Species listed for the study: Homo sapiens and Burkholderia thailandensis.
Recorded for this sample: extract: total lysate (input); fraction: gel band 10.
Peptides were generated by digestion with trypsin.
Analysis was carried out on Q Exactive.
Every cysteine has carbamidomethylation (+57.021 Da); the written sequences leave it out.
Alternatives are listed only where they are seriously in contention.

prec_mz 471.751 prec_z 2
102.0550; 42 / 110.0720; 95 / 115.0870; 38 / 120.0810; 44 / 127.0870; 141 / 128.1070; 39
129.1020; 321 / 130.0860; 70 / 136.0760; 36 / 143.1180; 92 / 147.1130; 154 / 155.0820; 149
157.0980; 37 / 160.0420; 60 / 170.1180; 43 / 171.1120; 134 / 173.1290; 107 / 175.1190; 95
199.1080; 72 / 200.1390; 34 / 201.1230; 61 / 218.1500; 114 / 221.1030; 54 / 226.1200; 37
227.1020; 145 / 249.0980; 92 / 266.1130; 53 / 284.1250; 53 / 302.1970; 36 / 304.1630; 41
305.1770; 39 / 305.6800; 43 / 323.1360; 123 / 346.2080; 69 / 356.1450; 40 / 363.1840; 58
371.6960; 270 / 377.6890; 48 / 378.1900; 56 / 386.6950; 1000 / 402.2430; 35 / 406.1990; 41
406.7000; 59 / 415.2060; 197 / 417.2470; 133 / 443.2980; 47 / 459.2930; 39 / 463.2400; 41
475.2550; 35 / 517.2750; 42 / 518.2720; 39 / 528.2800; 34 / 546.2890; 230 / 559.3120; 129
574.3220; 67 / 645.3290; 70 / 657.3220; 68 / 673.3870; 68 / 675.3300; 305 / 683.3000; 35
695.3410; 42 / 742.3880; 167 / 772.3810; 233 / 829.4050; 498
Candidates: {"IGPEEAQAK": "secure"}
Mods: none
Molecular formula: C40H67N11O15
Calculated mass: 941.4818 Da
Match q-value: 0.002
Protein: Aspartate--tRNA(Asp/Asn) ligase (aspS, Q2T132)
Stretches of unproven order: none
Ion assignments:
386.6950	y(7)^2+
829.4050	y(8)
129.1020	y(1)-H2O
675.3300	y(6)
772.3810	y(7)
546.2890	y(5)
415.2060	y(8)^2+
147.1130	y(1)
155.0820	internal GP
227.1020	internal PE
127.0870	internal GP-CO
171.1120	b(2)
417.2470	y(4)
218.1500	y(2)
143.1180	a(2)
199.1080	internal PE-CO
130.0860	y(1)-NH3
346.2080	y(3)
657.3220	y(6)-H2O
201.1230	y(2)-NH3
284.1250	internal GPE
266.1130	internal GPE-H2O
377.6890	y(7)-H2O^2+
102.0550	immonium E
406.1990	y(8)-H2O^2+
356.1450	internal PEE
200.1390	y(2)-H2O
528.2800	y(5)-H2O